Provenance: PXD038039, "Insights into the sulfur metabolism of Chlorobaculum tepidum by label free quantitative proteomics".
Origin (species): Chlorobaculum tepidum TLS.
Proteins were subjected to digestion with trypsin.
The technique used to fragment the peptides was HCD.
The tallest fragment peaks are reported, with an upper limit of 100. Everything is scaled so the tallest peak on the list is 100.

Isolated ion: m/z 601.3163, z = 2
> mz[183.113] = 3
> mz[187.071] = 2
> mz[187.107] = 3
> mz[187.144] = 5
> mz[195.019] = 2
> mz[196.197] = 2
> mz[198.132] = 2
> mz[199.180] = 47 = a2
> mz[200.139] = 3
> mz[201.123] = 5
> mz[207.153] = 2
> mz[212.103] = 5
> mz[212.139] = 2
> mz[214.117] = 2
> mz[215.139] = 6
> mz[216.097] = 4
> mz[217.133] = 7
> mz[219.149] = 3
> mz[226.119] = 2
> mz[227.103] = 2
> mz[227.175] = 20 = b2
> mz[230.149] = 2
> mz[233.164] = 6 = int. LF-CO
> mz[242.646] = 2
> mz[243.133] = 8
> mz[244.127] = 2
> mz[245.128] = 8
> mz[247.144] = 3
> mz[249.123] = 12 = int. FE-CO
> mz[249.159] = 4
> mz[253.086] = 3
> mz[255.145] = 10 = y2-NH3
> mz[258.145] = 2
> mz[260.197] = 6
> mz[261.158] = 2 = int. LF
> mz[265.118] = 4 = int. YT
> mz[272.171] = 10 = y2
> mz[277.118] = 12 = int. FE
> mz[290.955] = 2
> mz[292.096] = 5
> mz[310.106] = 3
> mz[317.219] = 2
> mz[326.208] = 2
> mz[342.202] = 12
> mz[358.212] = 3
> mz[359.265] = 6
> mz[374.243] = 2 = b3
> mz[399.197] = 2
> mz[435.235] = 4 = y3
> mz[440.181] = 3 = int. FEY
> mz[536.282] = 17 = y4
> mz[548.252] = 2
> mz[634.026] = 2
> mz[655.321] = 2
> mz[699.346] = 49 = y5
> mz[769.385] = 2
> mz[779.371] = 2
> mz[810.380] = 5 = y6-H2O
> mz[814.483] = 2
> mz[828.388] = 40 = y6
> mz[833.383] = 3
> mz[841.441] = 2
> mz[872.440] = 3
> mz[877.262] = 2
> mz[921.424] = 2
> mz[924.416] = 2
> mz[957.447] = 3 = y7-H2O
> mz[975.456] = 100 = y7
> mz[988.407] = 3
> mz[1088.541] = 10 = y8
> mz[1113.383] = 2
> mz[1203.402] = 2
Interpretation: LLFEYTYPR (confident)
Modified residues: none
Molecular formula: C59H84N12O15
Mass error: +0.1 ppm
Explained intensity: 67%
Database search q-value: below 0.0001
Precursor neutral mass: 1200.618 Da